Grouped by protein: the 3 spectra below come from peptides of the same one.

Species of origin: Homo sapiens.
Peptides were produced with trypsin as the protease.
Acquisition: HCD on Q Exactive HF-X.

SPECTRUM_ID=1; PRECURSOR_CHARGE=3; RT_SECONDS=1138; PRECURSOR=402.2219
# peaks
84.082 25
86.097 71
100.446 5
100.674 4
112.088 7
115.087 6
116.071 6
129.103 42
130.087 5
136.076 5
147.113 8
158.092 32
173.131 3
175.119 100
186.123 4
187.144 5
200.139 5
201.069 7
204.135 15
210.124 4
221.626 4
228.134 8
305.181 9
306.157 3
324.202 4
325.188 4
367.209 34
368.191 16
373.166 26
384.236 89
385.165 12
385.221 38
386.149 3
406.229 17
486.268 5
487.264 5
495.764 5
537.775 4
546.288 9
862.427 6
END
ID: LTKDNNLTTGK
Est. probability: 0.99
What each peak is:
147.113  y(1)
204.135  y(2)
305.181  y(3)
406.229  y(4)
862.427  y(8)
495.764  y(9)(2+)
546.288  y(10)(2+)
129.103  y(1)-18
130.087  y(1)-17
186.123  y(2)-18
537.775  y(10)-17(2+)
187.144  a(2)
84.082  imm(K-17)
86.097  imm(L/I)

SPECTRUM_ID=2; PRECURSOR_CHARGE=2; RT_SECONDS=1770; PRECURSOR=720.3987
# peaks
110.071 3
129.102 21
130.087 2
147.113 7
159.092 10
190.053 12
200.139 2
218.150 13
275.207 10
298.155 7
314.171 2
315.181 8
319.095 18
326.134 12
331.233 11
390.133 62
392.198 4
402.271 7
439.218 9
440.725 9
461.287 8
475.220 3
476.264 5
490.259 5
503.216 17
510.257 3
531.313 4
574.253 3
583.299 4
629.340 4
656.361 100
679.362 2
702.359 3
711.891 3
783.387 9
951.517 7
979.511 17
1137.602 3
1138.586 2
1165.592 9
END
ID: HRFEVNPVWKK
Est. probability: 0.99
What each peak is:
147.113  y(1)
275.207  y(2)
461.287  y(3)
783.387  b(6)
392.198  b(6)(2+)
440.725  b(7)(2+)
979.511  b(8)
490.259  b(8)(2+)
1165.592  b(9)
583.299  b(9)(2+)
129.102  y(1)-18
130.087  y(1)-17
951.517  a(8)
1137.602  a(9)
711.891  precursor-17(2+)
110.071  imm(H)
159.092  imm(W)

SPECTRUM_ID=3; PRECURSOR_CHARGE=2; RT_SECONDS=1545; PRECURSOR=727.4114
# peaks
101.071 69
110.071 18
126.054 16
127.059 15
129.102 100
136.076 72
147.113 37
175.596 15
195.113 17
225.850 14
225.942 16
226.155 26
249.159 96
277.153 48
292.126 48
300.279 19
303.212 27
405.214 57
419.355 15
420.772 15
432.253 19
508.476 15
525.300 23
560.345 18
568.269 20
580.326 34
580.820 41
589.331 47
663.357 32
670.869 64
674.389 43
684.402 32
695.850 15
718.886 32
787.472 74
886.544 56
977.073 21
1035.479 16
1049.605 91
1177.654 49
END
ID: IYQYVINKERK
Est. probability: 0.99
What each peak is:
147.113  y(1)
303.212  y(2)
432.253  y(3)
560.345  y(4)
674.389  y(5)
787.472  y(6)
886.544  y(7)
1049.605  y(8)
525.300  y(8)(2+)
1177.654  y(9)
589.331  y(9)(2+)
670.869  y(10)(2+)
277.153  b(2)
405.214  b(3)
568.269  b(4)
129.102  y(1)-18
580.326  y(9)-18(2+)
580.820  y(9)-17(2+)
249.159  a(2)
718.886  precursor-17(2+)
292.126  internal YQ
101.071  imm(Q)
136.076  imm(Y)

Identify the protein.
CTP synthase 1 (CTPS1, P17812).

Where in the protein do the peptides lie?
LTKDNNLTTGK (82-92), IYQYVINKERK (93-103), HRFEVNPVWKK (480-490).

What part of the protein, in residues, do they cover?
Coverage: 33 of 591 residues, 6%.